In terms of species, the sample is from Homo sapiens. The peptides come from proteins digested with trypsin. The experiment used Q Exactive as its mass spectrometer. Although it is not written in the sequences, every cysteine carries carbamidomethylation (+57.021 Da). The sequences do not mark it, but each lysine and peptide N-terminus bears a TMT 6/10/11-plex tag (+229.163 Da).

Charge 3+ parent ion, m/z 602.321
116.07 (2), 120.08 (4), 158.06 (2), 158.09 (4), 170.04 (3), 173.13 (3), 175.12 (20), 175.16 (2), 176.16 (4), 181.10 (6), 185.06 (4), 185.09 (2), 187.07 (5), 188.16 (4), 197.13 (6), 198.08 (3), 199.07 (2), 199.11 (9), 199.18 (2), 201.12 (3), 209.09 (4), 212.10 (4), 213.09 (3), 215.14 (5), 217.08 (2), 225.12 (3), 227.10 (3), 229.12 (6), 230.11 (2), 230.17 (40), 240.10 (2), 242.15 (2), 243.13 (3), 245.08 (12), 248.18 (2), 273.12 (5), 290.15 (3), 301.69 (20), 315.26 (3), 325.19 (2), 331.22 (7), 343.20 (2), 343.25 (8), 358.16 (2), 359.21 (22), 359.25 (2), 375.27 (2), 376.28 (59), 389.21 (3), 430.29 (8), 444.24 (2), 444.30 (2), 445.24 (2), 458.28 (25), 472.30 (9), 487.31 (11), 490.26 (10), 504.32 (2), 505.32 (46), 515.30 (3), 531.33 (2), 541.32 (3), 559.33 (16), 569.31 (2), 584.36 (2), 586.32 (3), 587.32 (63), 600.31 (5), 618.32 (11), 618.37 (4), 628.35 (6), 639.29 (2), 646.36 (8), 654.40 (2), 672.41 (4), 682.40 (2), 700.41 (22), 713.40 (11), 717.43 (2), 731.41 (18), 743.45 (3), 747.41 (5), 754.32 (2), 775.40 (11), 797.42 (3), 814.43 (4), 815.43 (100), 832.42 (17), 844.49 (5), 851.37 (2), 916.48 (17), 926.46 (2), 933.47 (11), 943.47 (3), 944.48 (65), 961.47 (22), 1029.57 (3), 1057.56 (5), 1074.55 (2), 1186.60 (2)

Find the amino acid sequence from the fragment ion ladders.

Precursor m/z 602.321, charge 3+, neutral mass 1803.941 Da.

y series, C-terminal residue first, counted from water plus a proton (19.018):
y1 175.12: +156.10 = R
y2 290.15: +115.03 = D
y3 389.21: +99.06 = V
y4 490.26: +101.05 = T
y5 618.32: +128.06 = Q
y6 731.41: +113.09 = L/I
y7 844.49: +113.08 = L/I
From: last y ion; to: whole peptide (MH+); difference: 960.46 = a stretch of undetermined residues

For the b series, read from the N-terminus and start from a proton (1.007):
b1 343.25: +342.24 = L/I with the terminal +229.16
b2 472.30: +129.05 = E
b3 559.33: +87.03 = S
b4 646.36: +87.03 = S
b5 775.40: +129.04 = E
b6 832.42: +57.02 = G
b7 961.47: +129.05 = E
b8 1074.55: +113.08 = L/I

We match the spectrum to LESSEGEIIQTVDR, calculated mass 1803.942 Da. Caveat: nothing in these steps tells L from I.

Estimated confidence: confident, 99%
Fragment assignments: 175.12 = y1, 290.15 = y2, 389.21 = y3, 490.26 = y4, 618.32 = y5, 731.41 = y6, 844.49 = y7, 343.25 = b1, 472.30 = b2, 559.33 = b3, 646.36 = b4, 775.40 = b5, 832.42 = b6, 961.47 = b7, 1074.55 = b8, 158.09 = y1-NH3, 273.12 = y2-NH3, 600.31 = y5-H2O, 541.32 = b3-H2O, 628.35 = b4-H2O, 315.26 = a1, 444.30 = a2, 531.33 = a3, 618.37 = a4, 747.41 = a5, 933.47 = a7, 325.19 = IQT-H2O internal, 343.20 = IQT internal, 230.17 = intact tag